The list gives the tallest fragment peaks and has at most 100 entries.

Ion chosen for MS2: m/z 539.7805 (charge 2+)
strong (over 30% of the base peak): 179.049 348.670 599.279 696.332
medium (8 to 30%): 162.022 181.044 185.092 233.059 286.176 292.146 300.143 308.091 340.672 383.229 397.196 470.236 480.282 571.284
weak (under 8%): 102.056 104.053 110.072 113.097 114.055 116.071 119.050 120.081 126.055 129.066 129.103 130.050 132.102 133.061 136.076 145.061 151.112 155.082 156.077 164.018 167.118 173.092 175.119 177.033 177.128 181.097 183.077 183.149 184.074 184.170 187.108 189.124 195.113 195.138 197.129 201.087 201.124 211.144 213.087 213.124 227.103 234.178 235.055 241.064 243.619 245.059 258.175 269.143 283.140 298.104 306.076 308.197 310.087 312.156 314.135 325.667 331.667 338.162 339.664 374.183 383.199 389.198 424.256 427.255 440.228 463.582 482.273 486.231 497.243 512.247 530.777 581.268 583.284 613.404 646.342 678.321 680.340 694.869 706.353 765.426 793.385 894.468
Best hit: [Acetyl]-AAEREPPPLG
Match confidence: confident, 99%
Mods: acetylation on the N-terminus; Elemental formula: C47H75N13O16; Theoretical neutral mass: 1077.5455 Da; Error: +0.9 ppm; Matched intensity: 57%; Backbone bonds with an ion: 8 of 9; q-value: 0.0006; Stretches of unproven order: L9-G10
Identified fragments: 696.332 [b6] | 599.279 [b5] | 348.670 [b6²⁺] | 383.229 [y4] | 300.143 [b5²⁺] | 397.196 [b7²⁺] | 286.176 [y3] | 571.284 [a5] | 480.282 [y5] | 185.092 [b2] | 470.236 [b4] | 114.055 [b1] | 211.144 [int(PL)] | 183.149 [int(PL-CO)] | 339.664 [b6-H2O²⁺] | 201.087 [int(AE)] | 486.231 [int(AERE)] | 793.385 [b7] | 195.113 [int(PP)] | 581.268 [b5-H2O] | 167.118 [int(PP-CO)] | 678.321 [b6-H2O] | 512.247 [int(EREP)] | 765.426 [y7] | 102.056 [E immonium] | 314.135 [b3] | 308.197 [int(PPL)] | 183.077 [int(AE-H2O)] | 894.468 [y8] | 227.103 [int(EP)] | 173.092 [int(AE-CO)] | 530.777 [parent-H2O²⁺] | 189.124 [y2]

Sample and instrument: The sample comes from Mus musculus. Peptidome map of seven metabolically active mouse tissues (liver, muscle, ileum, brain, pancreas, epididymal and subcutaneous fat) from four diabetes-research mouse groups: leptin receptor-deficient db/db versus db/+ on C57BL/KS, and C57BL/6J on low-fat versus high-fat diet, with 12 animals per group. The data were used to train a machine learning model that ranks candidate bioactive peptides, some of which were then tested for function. Was there a digestion step? No, the peptides were measured without protease treatment. Dissociation method: HCD.